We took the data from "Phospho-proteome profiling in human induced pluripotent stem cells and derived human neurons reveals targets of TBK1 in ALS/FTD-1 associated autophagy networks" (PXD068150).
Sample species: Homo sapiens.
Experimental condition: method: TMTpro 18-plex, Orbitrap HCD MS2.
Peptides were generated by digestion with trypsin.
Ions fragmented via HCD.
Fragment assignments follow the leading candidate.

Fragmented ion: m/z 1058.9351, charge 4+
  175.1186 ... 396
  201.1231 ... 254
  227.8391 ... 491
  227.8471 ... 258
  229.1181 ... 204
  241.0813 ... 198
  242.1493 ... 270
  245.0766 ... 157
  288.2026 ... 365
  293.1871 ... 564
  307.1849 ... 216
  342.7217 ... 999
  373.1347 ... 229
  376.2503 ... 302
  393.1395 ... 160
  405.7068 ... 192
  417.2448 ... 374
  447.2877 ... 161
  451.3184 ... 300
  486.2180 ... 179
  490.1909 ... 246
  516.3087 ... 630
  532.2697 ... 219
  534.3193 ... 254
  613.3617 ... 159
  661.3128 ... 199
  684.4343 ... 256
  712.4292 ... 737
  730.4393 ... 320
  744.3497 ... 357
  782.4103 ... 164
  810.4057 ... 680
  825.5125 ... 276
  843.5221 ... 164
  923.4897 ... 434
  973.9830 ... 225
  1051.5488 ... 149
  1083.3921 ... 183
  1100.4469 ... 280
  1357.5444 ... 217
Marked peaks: b5-H3PO4 = 712.4292 | b5 = 810.4057 | b3-H3PO4 = 516.3087 | b6 = 923.4897 | y1 = 175.1186 | y3 = 417.2448 | y2 = 288.2026 | y6-H3PO4 = 744.3497 | b1 = 376.2503 | b6-H3PO4 = 825.5125 | int. LQ = 242.1493 | int. DI-CO = 201.1231 | int. QED = 373.1347 | y4 = 532.2697 | int. DI = 229.1181 | y5 = 661.3128 | y9-H3PO4 = 1083.3921 | int. LQED = 486.2180 | a5 = 782.4103 | b2 = 447.2877 | b4-H3PO4 = 613.3617 | int. ED = 245.0766 | b7 = 1051.5488
Possible identities:
1. (tmtpro)-AAS(ph)PVLQEDIDIEGVQSEGQDNGAEDS(ph)GDT(ph)EDELR (prob. 85%)
2. (tmtpro)-AAS(ph)PVLQEDIDIEGVQS(ph)EGQDNGAEDSGDT(ph)EDELR (prob. 5%)
The doubt is over which residue is modified.
Modifications: a TMTpro tag on the N-terminus, phosphorylation on S3, phosphorylation on S27 and phosphorylation on T30
Formula: C156[13C]7H262N43[15N]2O80P3
Monoisotopic mass: 4231.7205 Da
Error: -2.2 ppm
Matched intensity: 57%
Bond coverage: 10 of 34
Protein: DNA repair protein XRCC1 (XRCC1, P18887)
Protein positions: 459-493
Organism: Homo sapiens
Precursor neutral mass: 4231.711 Da
Stretches of unproven order: S3-V5, E8-T30